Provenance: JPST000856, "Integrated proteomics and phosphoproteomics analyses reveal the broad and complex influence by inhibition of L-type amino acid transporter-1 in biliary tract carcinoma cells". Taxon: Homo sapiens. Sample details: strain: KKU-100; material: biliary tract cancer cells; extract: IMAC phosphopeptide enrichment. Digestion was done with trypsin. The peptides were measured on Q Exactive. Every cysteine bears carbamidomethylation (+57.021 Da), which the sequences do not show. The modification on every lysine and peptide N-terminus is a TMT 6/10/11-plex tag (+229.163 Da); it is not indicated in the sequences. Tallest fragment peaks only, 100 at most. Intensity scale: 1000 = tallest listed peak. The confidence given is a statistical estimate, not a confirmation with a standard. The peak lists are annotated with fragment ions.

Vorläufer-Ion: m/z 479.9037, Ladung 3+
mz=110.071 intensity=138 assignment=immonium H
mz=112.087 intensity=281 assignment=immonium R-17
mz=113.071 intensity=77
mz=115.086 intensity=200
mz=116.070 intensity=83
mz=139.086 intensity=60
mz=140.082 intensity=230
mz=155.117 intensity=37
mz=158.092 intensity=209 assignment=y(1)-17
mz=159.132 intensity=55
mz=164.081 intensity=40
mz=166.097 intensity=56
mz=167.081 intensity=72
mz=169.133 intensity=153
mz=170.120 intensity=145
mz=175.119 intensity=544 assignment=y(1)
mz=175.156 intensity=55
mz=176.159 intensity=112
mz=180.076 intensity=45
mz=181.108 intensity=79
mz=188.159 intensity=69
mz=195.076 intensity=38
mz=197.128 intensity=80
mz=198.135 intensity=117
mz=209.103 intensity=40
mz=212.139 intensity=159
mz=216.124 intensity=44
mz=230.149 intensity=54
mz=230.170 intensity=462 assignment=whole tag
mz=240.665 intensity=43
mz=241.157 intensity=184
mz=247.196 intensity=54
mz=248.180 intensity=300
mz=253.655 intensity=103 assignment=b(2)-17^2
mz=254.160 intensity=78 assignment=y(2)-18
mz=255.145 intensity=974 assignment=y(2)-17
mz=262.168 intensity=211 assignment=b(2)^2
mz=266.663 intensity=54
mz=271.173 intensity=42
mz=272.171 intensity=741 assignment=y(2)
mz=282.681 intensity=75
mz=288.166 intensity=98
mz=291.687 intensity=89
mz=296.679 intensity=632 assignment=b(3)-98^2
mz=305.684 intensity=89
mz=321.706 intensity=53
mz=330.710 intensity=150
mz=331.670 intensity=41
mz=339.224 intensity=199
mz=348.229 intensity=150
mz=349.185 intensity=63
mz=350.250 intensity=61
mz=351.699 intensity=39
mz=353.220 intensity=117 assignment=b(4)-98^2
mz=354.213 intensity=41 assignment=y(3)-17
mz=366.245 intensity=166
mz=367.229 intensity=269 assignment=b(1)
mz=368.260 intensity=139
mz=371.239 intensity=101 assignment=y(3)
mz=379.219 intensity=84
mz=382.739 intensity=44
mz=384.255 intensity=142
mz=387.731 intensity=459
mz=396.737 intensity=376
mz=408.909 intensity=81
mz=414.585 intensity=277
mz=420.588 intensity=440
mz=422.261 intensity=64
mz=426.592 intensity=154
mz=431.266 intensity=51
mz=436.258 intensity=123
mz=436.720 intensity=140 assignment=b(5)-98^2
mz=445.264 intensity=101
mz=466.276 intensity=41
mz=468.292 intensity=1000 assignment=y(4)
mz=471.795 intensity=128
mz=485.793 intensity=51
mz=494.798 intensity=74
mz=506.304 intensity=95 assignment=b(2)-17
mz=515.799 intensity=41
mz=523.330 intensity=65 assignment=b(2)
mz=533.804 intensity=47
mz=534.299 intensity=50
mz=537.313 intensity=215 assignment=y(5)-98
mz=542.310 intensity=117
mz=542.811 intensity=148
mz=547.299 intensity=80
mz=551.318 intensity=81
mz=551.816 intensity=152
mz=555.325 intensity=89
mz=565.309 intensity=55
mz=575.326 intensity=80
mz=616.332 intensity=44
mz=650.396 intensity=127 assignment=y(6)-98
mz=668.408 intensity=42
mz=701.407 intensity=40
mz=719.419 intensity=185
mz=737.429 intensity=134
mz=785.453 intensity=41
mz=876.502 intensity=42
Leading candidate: HRS(ph)LS(ph)PVPR (prob. 99%)
PTMs: phosphorylation on S3 and phosphorylation on S5
Backbone bonds with an ion: 6 of 8
Taxon: Homo sapiens